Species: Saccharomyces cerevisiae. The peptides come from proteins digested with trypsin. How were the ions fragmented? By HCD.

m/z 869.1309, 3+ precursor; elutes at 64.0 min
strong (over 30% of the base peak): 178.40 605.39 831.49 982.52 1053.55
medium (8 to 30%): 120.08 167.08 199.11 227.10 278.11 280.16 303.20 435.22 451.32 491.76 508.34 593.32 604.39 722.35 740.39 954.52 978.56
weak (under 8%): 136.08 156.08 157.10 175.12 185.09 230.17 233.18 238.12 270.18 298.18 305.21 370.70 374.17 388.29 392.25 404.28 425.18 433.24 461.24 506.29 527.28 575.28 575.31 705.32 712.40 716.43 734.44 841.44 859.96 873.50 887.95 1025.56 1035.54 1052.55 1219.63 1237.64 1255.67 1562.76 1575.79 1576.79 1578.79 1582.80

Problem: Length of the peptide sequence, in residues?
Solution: It contains 18 residues.

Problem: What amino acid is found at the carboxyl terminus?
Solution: It is lysine (K).

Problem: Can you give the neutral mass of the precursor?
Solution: Using (m/z − 1.00728) × 3, the mass is 2604.371 Da.

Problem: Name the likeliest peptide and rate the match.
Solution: (tmtpro)-SNSFELAPSIYNFPEPGK(tmtpro)
Confidence in the match: 99%

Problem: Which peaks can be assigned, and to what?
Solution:
F immonium: 120.08
Y immonium: 136.08
internal PS-CO: 157.10
internal PS-H2O: 167.08
internal PS: 185.09
internal PE-CO: 199.11
internal PE: 227.10
internal YN: 278.11
internal PSI-H2O: 280.16
internal PSI: 298.18
y3++: 303.20
whole tag: 305.21
internal FPE: 374.17
b1: 392.25
internal YNF: 425.18
y1: 451.32
internal FELA: 461.24
b2: 506.29
y2: 508.34
internal PSIYN: 575.28
b3-H2O: 575.31
b3: 593.32
y3: 605.39
a4: 712.40
y4-H2O: 716.43
internal PSIYNF: 722.35
y4: 734.44
b4: 740.39
y5: 831.49
a6: 954.52
y6: 978.56
b6: 982.52
a7: 1025.56
b7-H2O: 1035.54
b7: 1053.55
b9-H2O: 1219.63
b9: 1237.64
y8: 1255.67

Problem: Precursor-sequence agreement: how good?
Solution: Calculation gives m/z 869.1313, hence an error of -0.5 ppm.